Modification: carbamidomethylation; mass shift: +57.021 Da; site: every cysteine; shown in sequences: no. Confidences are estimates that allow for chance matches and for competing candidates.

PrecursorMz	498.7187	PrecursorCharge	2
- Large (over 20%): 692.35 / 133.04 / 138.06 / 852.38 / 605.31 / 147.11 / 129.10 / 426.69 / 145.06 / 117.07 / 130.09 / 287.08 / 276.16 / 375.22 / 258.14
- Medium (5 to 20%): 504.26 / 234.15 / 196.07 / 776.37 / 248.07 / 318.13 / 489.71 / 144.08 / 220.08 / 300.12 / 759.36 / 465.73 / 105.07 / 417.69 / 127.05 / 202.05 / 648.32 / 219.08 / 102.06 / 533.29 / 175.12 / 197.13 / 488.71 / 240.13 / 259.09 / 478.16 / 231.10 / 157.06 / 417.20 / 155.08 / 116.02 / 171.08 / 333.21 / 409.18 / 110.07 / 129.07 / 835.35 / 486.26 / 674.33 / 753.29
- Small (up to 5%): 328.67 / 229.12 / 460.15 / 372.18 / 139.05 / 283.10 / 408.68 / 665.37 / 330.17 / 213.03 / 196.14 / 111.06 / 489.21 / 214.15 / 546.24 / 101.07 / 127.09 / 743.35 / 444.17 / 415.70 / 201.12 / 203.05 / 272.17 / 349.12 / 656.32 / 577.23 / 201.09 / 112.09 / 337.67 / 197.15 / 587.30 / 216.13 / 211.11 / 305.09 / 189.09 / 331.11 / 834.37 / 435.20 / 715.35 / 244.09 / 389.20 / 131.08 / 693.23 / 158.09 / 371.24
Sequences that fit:
1. GSCSTEVEK (prob. 0.99)
Modified residues: only the fixed ones
Monoisotopic mass: 995.4230 Da
Precursor mass error: -0.1 ppm
From protein: V-type proton ATPase subunit G 1 (ATP6V1G1, O75348)
Order not shown by the fragments: G1-S2
Matched peaks:
- y1, 147.11
- y2, 276.16
- y3, 375.22
- y4, 504.26
- y5, 605.31
- y6, 692.35
- y7, 852.38
- y7 2+, 426.69
- b2, 145.06
- b3, 305.09
- y1-H2O, 129.10
- y1-NH3, 130.09
- y2-H2O, 258.14
- y4-H2O, 486.26
- y5-H2O, 587.30
- y6-H2O, 674.33
- y6-H2O 2+, 337.67
- y7-H2O, 834.37
- y7-NH3, 835.35
- y7-H2O 2+, 417.69
- b2-H2O, 127.05
- b3-H2O, 287.08
- a2, 117.07
- p-H2O 2+, 489.71
- ST-H2O internal, 171.08
- ST internal, 189.09
- EV-CO internal, 201.12
- EV-H2O internal, 211.11
- SC-CO internal, 220.08
- EV internal, 229.12
- TE internal, 231.10
- SC internal, 248.07
- STE-H2O internal, 300.12
- STE internal, 318.13
- TEV internal, 330.17
- CST-H2O internal, 331.11
- CST internal, 349.12
- STEV internal, 417.20
- CSTE internal, 478.16
- imm. E, 102.06
- imm. C(cam), 133.04

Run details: Sample from Homo sapiens. The sample: material: cell line; strain: DOV13. Peptides were produced with trypsin as the protease. Acquired with HCD fragmentation.